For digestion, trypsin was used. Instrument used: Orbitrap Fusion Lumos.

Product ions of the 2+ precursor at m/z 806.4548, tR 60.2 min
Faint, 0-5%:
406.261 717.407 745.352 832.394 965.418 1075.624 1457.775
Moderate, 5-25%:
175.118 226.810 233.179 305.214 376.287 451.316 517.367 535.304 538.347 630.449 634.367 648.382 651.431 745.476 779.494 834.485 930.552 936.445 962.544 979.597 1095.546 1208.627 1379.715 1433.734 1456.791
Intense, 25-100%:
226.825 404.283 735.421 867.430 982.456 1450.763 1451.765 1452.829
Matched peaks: 867.430 is y8 | 982.456 is y9 | 404.283 is b1 | 1208.627 is y11 | 517.367 is b2 | 745.476 is b4 | 1095.546 is y10 | 376.287 is a1 | 305.214 is intact tag | 630.449 is b3 | 175.118 is y1 | 930.552 is b6 | 965.418 is y9-NH3
Best match: (tmtpro)-VILN(deam)GQYSGTVR (near certain)
Modified residues: a TMTpro tag on the N-terminus and deamidation on N4; Elemental formula: C65[13C]7H119N17[15N]2O22; Bond coverage: 6 of 11; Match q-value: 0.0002; Species: Bdellovibrio bacteriovorus; Measured neutral mass: 1610.895 Da; Stretches of unproven order: G5-Q6, Y7-V11